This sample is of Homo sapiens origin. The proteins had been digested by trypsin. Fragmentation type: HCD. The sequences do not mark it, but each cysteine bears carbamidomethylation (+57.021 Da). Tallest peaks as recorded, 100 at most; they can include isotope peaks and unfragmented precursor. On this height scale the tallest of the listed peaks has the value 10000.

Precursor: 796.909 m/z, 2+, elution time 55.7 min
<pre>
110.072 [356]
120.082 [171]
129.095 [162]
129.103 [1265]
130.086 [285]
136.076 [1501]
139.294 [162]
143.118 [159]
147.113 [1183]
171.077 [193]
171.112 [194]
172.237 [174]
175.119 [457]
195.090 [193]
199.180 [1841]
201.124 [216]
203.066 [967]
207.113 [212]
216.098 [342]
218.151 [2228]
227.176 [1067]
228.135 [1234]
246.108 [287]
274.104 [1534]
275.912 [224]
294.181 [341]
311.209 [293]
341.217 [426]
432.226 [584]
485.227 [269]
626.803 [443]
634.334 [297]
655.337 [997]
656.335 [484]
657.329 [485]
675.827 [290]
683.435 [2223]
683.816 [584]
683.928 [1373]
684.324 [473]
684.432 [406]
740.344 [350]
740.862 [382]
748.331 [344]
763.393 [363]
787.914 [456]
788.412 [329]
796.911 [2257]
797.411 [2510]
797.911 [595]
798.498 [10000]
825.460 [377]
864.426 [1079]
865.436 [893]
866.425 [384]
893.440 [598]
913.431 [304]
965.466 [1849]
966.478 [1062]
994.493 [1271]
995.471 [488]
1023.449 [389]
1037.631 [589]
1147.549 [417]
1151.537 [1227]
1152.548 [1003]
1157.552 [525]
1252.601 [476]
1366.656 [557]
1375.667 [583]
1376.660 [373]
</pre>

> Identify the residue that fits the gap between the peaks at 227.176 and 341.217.
Observed difference: 114.041. Matching residue: asparagine (N). Residue mass: 114.043.

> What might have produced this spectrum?
- LLNTWTN[+0.9840]RYPDAK (99%)

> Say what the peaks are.
ion	m/z
y1+	147.113
y2+	218.151
y7+	864.426
y8+	965.466
y9+	1151.537
y10+	1252.601
y10++	626.803
y11+	1366.656
y11++	683.816
b2+	227.176
b3+	341.217
b11+	1375.667
y1-H2O+	129.103
y1-NH3+	130.086
y2-NH3+	201.124
a2+	199.180
precursor-H2O++	787.914
precursor++	796.911
int NT	216.098
int LN	228.135
Y immonium	136.076
precursor-H2O++ 13C	788.412
precursor++ 13C	797.411
precursor++ 13C2	797.911
y7+ 13C	865.436
y9+ 13C	1152.548
b11+ 13C	1376.660

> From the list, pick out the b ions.
b2, b3 and b11.

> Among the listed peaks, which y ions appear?
y1, y2, y7, y8, y9, y10 and y11.

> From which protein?
DNA-dependent protein kinase catalytic subunit (PRKDC, P78527), residues 3160 to 3172.